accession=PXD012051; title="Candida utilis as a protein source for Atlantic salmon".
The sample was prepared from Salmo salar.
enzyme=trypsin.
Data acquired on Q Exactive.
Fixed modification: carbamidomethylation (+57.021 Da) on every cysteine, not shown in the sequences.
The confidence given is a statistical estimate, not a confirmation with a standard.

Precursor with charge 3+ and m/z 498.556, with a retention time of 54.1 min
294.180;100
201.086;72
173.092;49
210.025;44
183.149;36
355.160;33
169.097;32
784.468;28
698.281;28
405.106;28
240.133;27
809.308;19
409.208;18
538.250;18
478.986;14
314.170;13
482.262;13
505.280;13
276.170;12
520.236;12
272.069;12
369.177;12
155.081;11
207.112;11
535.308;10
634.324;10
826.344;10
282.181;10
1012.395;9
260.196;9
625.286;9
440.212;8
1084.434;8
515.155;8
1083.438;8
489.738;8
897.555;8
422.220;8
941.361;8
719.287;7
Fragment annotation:
y2: 294.180
y3: 409.208
y4: 538.250
y5: 698.281
y6: 826.344
y7: 941.361
y8: 1012.395
y9: 1083.438
b2: 201.086
b3: 314.170
b5: 482.262
y2-H2O: 276.170
y4-H2O: 520.236
y6-NH3: 809.308
a2: 173.092
internal PA: 169.097
internal PAA: 240.133
internal LPA: 282.181
internal PAAD: 355.160
internal CED: 405.106
y9 iso1: 1084.434
Best match: AELPAADQCEDFK (99%)
Modified residues: only the fixed ones
Molecular formula: C63H96N16O24S
Explained intensity: 66%
Backbone bonds with an ion: 10 of 12
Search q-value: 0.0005
Residues whose order the peaks leave open: A1-E2, F12-K13